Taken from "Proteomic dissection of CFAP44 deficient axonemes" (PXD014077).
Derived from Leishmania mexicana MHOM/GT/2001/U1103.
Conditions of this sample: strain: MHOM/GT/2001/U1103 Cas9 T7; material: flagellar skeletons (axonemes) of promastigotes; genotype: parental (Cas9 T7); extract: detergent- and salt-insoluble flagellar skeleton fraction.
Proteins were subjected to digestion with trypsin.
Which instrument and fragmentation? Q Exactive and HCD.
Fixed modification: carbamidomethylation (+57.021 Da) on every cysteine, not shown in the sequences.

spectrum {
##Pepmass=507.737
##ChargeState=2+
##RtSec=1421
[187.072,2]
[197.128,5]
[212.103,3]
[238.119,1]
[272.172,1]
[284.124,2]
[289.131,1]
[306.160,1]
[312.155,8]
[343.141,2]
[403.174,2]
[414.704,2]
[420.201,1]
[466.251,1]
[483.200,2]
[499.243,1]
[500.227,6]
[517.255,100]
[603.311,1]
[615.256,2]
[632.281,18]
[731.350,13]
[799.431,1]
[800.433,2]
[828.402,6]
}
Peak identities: b2 = 187.07, int(PV) = 197.13, int(PN) = 212.10, b3 = 284.12, y2-NH3 = 289.13, y2 = 306.16, int(PVD) = 312.16, int(PNM) = 343.14, y3-NH3 = 403.17, y7(2+) = 414.70, y3 = 420.20, y4-H2O = 499.24, y4-NH3 = 500.23, y4 = 517.26, y5-NH3 = 615.26, y5 = 632.28, y6 = 731.35, y7 = 828.40
What it could be:
1) DAPVDPNMR [secure, 99%]
Monoisotopic mass: 1013.4600 Da
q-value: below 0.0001
Protein's organism: Leishmania mexicana